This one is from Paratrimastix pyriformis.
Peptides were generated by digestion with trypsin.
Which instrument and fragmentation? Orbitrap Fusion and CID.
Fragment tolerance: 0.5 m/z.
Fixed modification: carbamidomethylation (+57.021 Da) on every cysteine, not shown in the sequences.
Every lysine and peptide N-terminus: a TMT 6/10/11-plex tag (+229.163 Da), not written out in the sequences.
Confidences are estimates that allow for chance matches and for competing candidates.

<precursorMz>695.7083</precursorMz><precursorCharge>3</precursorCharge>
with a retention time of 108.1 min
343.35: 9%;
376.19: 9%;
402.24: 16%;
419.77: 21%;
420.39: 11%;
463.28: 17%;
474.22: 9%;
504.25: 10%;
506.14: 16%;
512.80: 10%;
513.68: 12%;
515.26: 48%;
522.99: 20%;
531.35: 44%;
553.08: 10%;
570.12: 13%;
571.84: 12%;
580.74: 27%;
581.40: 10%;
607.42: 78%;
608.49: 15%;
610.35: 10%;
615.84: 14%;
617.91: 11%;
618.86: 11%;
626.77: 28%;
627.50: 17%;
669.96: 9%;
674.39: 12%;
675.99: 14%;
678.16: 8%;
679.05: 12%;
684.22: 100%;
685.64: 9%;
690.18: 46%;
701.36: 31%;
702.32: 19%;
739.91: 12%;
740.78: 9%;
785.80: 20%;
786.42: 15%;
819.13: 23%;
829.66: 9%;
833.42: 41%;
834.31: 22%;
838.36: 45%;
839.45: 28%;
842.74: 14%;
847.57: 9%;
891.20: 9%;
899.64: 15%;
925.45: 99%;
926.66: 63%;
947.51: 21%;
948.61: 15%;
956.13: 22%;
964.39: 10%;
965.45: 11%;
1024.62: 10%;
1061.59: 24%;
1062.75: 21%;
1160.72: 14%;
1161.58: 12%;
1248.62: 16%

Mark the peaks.
402.24 y3
515.26 y4
701.36 y5
838.36 y6
419.77 y6(2+)
925.45 y7
463.28 y7(2+)
1024.62 y8
512.80 y8(2+)
570.12 y9(2+)
626.77 y10(2+)
739.91 y12(2+)
343.35 b1
607.42 b3
833.42 b5
1061.59 b7
531.35 b7(2+)
1160.72 b8
580.74 b8(2+)
785.80 b11(2+)
842.74 b12(2+)
899.64 b13(2+)
956.13 b14(2+)
571.84 b8-H2O(2+)
608.49 b3 iso1
834.31 b5 iso1
839.45 y6 iso1
1161.58 b8 iso1

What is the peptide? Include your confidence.
1. LYTPENNVSHWINIR	0.99

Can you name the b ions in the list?
b1, b3, b5, b7, b8, b11, b12, b13 and b14.